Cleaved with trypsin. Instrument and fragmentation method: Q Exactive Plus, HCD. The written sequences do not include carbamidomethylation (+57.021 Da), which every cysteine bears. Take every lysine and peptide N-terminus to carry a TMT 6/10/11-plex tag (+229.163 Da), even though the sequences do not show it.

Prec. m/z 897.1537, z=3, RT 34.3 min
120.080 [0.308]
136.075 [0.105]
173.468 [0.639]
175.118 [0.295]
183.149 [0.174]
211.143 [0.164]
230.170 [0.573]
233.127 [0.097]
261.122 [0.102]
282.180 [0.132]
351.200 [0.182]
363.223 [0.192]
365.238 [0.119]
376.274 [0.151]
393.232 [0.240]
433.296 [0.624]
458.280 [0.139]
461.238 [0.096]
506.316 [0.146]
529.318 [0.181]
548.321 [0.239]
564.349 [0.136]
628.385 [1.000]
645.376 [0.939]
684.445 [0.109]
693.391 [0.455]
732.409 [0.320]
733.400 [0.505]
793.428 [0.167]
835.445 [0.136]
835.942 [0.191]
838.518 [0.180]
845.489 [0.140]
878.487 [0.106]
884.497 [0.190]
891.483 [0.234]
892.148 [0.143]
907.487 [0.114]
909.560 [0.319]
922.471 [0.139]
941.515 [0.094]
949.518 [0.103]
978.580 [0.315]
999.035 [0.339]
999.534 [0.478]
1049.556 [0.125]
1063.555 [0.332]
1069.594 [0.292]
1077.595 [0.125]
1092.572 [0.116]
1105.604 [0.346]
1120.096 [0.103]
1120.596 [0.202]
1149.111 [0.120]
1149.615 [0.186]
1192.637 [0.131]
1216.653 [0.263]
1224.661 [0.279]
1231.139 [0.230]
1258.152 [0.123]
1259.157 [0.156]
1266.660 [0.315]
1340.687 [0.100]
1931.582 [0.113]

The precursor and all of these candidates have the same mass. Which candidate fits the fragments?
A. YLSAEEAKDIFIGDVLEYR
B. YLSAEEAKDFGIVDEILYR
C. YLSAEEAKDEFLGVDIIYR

B, i.e. YLSAEEAKDFGIVDEILYR. The b and y ions that match come to 11 for A, 19 for B and 15 for C.

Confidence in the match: 0.99
Fragment annotation:
imm. F: 120.080
imm. Y: 136.075
y1: 175.118
cleaved tag: 230.170
a1: 365.238
b1: 393.232
b2: 506.316
y4: 564.349
y5: 693.391
b9^2+: 733.400
b5: 793.428
b11^2+: 835.445
b11^2+ isotope: 835.942
y13^2+: 884.497
p-NH3^3+: 891.483
y7: 907.487
b6: 922.471
b13^2+: 941.515
b14^2+: 999.035
b14^2+ isotope: 999.534
b15^2+: 1063.555
y9: 1077.595
y17^2+: 1092.572
b16^2+: 1120.096
b16^2+ isotope: 1120.596
y18^2+: 1149.111
y18^2+ isotope: 1149.615
y10: 1224.661